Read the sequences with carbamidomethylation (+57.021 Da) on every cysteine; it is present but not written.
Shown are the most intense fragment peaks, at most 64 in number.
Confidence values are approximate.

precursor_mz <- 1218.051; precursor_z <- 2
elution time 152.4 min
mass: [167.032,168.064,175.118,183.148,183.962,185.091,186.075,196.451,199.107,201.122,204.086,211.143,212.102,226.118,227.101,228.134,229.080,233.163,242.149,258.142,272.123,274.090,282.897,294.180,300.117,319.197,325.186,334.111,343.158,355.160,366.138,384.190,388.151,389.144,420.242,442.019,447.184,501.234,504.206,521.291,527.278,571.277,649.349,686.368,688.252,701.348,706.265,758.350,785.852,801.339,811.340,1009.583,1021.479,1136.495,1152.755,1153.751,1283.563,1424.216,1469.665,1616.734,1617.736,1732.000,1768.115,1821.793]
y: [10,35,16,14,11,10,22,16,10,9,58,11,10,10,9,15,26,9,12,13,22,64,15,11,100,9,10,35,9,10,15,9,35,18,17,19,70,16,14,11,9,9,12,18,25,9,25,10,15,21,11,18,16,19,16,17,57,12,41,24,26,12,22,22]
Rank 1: [Acetyl]-ADAFGDSLFSVFDDEQQTTTAK
Confidence: 99%
Not ruled out: nothing close
Elemental formula: C106H155N25O41
Calculated mass: 2434.0812 Da
Matched intensity: 42%
Bonds covered: 14 of 21
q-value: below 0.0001
Protein match: Exosome RNA helicase MTR4 (MTREX, A0A671V4T6)
Observed mass: 2434.087 Da
Labelled peaks:
201.122  y_2-NH3
229.080  b_2
272.123  a_3
300.117  b_3
319.197  y_3
420.242  y_4
447.184  b_4
504.206  b_5
521.291  y_5
649.349  y_6
688.252  b_7-H2O
706.265  b_7
801.339  b_8-H2O
1021.479  y_9
1136.495  y_10
1283.563  y_11
1469.665  y_13
1616.734  y_14
1617.736  y_14 iso1

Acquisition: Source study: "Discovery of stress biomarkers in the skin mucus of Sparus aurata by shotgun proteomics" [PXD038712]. The sample analysed here came from Sparus aurata. Recorded for this sample: material: skin mucus; treatment: hypoxia. Cleaved with trypsin. Mass spectrometer: Q Exactive.